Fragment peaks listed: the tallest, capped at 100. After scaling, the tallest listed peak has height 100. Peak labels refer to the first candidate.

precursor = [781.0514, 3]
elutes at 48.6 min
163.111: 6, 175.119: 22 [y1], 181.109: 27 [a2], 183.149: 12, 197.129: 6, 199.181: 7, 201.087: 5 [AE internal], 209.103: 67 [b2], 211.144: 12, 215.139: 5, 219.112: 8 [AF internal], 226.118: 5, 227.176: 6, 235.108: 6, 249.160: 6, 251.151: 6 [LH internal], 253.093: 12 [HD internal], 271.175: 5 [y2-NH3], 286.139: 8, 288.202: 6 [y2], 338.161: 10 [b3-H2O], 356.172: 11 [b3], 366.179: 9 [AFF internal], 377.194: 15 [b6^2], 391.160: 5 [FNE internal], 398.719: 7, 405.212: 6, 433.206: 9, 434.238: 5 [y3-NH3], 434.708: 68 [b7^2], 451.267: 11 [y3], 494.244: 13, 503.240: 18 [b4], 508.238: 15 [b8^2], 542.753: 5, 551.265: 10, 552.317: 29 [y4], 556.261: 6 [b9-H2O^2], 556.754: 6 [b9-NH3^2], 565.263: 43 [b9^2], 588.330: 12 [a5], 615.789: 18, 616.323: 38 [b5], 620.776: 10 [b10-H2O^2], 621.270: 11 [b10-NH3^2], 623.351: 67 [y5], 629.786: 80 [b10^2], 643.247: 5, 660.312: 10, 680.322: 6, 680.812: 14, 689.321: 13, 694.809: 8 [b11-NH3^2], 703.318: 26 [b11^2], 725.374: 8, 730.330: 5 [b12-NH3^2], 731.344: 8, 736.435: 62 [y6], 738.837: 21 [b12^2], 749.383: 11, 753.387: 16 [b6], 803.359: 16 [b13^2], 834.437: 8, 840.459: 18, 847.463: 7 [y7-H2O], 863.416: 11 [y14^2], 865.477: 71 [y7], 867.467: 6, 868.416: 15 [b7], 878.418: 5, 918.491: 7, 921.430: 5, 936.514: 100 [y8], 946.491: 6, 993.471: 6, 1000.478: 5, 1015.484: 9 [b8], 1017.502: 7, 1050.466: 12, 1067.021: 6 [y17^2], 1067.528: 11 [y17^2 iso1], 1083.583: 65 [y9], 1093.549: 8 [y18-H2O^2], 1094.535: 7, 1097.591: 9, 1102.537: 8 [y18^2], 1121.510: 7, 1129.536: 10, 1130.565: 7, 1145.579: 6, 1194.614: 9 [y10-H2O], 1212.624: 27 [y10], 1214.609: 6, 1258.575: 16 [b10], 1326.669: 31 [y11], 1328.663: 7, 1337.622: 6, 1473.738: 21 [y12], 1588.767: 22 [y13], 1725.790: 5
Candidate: HAFFLHDFNEFAELATYIR
Match probability: 0.99
Chemical formula: C112H153N27O29
Calculated mass: 2340.1328 Da
Precursor neutral mass: 2340.132 Da
Order not fixed by the main ion series: none

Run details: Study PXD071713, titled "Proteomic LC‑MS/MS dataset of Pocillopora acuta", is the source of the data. The biological source of the sample is Pocillopora acuta. Conditions of this sample: material: whole larvae (pool of 10); time: stage 4 settler. Proteolysis was carried out with trypsin. Precursors were fragmented using HCD; instrument: Q Exactive HF.